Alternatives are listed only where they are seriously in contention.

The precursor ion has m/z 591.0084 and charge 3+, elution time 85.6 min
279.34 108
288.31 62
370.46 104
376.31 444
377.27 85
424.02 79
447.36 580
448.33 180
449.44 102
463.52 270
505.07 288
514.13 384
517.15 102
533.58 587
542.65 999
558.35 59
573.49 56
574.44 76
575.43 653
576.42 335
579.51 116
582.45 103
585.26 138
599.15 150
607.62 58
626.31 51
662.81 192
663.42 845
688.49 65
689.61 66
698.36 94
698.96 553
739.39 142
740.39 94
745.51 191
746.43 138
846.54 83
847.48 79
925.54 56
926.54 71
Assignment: [TMT6plex]-QHMLWTGIQAK[TMT6plex], probability 99%
Chemical formula: C75[13C]8H133N19[15N]2O19S
Matched intensity: 60%
Backbone bonds with an ion: 8 of 10
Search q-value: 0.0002
Protein match: DNA-directed RNA polymerase III subunit RPC5 (POLR3E, Q9NVU0)
Residues: 419-429
Precursor neutral mass: 1770.003 Da
Residues the ladder does not order: Q1-M3
Peak annotations:
376.31  y1
447.36  y2
575.43  y3
288.31  y3²⁺
688.49  y4
745.51  y5
846.54  y6
424.02  y6²⁺
517.15  y7²⁺
573.49  y8²⁺
626.31  b3
739.39  b4
370.46  b4²⁺
925.54  b5
463.52  b5²⁺
514.13  b6²⁺
542.65  b7²⁺
599.15  b8²⁺
662.81  b9²⁺
698.36  b10²⁺
558.35  y3-NH3
689.61  b10-H2O²⁺
585.26  p-H2O³⁺
377.27  y1 iso1
448.33  y2 iso1

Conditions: Sample organism: Homo sapiens. Sample conditions: run type: fraction series; strain: Jurkat; material: cells; health: T-cell acute lymphoblastic leukemia cell line; time: 4 hours; tmt channels: vehicle (DMSO) x3, ALV1 1 µM, ALV2 1 µM; fraction: 9. The digest was prepared with trypsin. How were the spectra acquired? On Orbitrap Fusion Lumos, using CID. Expect fragment mass errors of up to 0.5 m/z.